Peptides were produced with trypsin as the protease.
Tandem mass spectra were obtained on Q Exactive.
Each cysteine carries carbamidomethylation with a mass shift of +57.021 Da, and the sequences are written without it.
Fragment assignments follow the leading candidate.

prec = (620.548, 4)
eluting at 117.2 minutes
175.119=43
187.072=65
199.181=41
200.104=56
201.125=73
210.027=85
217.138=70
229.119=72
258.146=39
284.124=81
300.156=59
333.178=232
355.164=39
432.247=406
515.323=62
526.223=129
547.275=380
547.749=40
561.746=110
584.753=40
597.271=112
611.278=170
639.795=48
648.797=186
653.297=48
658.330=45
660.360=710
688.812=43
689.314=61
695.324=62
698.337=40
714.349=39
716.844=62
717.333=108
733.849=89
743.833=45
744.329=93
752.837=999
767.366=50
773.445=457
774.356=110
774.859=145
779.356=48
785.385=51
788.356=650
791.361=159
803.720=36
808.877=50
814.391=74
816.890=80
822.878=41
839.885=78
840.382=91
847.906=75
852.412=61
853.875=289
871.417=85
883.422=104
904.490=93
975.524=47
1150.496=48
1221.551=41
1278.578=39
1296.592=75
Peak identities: nothing assigned
Best candidate: unidentified
Precursor neutral mass: 2478.163 Da